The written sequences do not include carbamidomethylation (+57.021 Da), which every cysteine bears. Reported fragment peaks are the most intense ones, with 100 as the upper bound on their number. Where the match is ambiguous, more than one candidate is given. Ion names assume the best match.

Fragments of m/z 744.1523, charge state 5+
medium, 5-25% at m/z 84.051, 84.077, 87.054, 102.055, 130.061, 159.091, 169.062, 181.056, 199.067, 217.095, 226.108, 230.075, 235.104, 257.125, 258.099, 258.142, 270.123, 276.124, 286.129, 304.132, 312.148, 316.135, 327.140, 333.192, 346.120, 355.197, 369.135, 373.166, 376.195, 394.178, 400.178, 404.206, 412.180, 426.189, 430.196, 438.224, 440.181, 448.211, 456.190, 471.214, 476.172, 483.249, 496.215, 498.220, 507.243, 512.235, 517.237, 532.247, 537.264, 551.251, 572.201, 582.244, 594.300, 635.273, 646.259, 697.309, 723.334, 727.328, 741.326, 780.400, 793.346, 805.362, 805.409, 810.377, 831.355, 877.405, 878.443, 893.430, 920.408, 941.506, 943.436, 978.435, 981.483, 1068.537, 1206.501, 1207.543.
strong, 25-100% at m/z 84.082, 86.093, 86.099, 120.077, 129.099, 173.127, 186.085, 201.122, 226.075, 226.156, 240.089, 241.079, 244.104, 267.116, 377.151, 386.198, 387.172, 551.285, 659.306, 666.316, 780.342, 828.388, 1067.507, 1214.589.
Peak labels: 84.082: immonium K-NH3; 86.099: immonium L/I; 87.054: a(1); 102.055: immonium E; 169.062: b(2)-NH3; 186.085: b(2); 257.125: b(5)-NH3²⁺; 258.142: y(2)-H2O; 377.151: internal NDF; 386.198: y(3)-H2O; 404.206: y(3); 430.196: internal DKEG; 438.224: y(7)-H2O²⁺; 551.285: y(4); 659.306: b(6); 666.316: y(5); 780.342: y(6); 831.355: b(8); 877.405: y(15)-NH3²⁺; 893.430: y(7); 978.435: b(9); 1067.507: y(9); 1214.589: y(10)
Candidate peptides: {"NATDKEGDFIDPKEQEESLENIFSSLNDFQEK": "90%"}
Molecular formula: C160H242N40O62
Mass error: +6.4 ppm
Backbone bonds with an ion: 11 of 31
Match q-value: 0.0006
Neutral mass: 3715.725 Da
Residues whose order the peaks leave open: N1-A2, T3-E6, G7-D8, I10-I22, Q30-K32

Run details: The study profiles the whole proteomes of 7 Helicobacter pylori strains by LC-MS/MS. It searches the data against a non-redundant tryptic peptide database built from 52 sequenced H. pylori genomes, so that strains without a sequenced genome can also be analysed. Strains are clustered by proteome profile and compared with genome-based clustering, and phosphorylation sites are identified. Experimental condition: organism: Helicobacter pylori. Proteolytic enzyme: trypsin.